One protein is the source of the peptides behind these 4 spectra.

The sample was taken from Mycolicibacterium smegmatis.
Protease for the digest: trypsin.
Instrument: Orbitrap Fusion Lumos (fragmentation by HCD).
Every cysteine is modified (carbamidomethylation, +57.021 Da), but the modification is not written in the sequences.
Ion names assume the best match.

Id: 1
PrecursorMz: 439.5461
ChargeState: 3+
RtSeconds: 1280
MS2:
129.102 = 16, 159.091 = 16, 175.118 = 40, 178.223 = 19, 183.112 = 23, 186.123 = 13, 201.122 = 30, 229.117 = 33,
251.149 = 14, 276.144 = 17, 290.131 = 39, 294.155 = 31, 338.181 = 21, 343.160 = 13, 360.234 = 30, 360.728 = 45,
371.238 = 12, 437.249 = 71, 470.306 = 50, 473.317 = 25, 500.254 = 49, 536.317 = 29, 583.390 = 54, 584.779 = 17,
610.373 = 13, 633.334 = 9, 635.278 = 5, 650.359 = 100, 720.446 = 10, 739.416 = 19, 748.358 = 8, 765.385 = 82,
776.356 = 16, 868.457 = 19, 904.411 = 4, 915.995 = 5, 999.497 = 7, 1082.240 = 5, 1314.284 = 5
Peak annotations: 159.091 immonium W, 175.118 y1, 290.131 a2, 360.234 y3, 473.317 y4, 500.254 y8^2, 584.779 y9-17^2, 610.373 y5, 739.416 y6, 868.457 y7, 999.497 y8
Sequences that fit:
1) MWMEEHIGKR | firm, 99%
Likely co-fragmented peptide: LDNVVYR (2+), giving 229.117 b2, 338.181 y2, 343.160 b3, 437.249 y3, 536.317 y4, 650.359 y5, 765.385 y6

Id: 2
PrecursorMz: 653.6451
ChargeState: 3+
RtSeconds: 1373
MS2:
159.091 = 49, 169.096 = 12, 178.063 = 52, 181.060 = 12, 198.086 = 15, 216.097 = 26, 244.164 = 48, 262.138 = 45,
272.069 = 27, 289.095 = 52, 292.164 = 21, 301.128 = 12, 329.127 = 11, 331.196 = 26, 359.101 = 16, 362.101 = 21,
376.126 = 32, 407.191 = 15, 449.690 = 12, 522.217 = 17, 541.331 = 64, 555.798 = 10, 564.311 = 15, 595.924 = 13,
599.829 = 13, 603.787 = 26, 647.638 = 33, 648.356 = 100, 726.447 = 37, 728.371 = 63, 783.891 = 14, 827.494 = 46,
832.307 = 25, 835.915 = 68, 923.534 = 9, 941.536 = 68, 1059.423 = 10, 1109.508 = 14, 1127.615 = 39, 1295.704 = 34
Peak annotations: 159.091 immonium W, 169.096 int. PA, 198.086 int. QS-18, 216.097 int. QS, 244.164 y2, 272.069 b2-17, 289.095 b2, 301.128 int. WN, 329.127 int. CPA, 331.196 y3, 359.101 b3-17, 376.126 b3, 541.331 y5, 555.798 y10-17^2, 564.311 y10^2, 599.829 y11^2, 647.638 prec-18^3, 648.356 y12^2, 726.447 y7, 728.371 y13^2, 783.891 y14-17^2, 827.494 y8, 832.307 b7, 835.915 y15^2, 923.534 y9-18, 941.536 y9, 1127.615 y10, 1295.704 y12
Sequences that fit:
1) CQSQCPAWNTGKPLSPK | firm, 99%

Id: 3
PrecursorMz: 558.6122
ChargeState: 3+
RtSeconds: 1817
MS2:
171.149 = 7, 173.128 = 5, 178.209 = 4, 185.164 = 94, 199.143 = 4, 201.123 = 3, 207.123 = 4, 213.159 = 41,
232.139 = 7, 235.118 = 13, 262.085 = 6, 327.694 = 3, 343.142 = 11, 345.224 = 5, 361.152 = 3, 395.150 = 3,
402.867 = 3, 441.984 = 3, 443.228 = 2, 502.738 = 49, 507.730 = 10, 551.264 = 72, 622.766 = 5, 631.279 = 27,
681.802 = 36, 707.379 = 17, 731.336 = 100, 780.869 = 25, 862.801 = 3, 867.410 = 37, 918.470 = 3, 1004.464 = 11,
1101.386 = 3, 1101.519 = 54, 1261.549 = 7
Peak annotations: 171.149 int. VV-28, 173.128 int. VT-28, 185.164 a2, 199.143 int. VV, 201.123 int. VT, 207.123 int. PH-28, 213.159 b2, 232.139 y2, 235.118 int. PH, 262.085 int. TC, 343.142 int. VTC-18, 345.224 y3, 361.152 int. VTC, 395.150 int. CPH, 502.738 y8^2, 551.264 y9^2, 622.766 y10-17^2, 631.279 y10^2, 681.802 y11^2, 707.379 y6, 731.336 y12^2, 780.869 y13^2, 867.410 y7, 1004.464 y8, 1101.519 y9, 1261.549 y10
Sequences that fit:
1) IVVTCPHCFNTIGR | firm, 99%

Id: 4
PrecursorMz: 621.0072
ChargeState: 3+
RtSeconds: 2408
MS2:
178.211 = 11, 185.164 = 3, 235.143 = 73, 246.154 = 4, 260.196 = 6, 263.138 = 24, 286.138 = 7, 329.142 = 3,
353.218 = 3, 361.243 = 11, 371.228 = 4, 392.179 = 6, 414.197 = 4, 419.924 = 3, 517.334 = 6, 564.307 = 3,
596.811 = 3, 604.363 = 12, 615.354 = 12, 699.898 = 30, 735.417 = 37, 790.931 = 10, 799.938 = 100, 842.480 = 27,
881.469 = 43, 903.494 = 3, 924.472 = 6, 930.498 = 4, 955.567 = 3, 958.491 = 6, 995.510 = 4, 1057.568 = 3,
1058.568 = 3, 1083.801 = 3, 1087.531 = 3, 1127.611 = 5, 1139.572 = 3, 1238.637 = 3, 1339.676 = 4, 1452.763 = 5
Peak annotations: 235.143 a2, 260.196 y2, 263.138 b2, 361.243 y3, 371.228 int. GVTL, 392.179 b3, 517.334 y5, 604.363 y6, 699.898 y13^2, 735.417 y14^2, 790.931 y15-18^2, 799.938 y15^2, 881.469 y16^2, 930.498 a8, 958.491 b8, 1057.568 b9, 1058.568 b9 isotope
Sequences that fit:
1) VYEAPRELVEASGVTLK | firm, 99%

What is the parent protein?
Iron-sulfur-binding reductase (MSMEI_0673, I7FE09).

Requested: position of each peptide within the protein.
CQSQCPAWNTGKPLSPK (307-323), IVVTCPHCFNTIGR (577-590), VYEAPRELVEASGVTLK (645-661), MWMEEHIGKR (680-689).

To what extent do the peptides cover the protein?
58 of 1042 residues, which is 6%.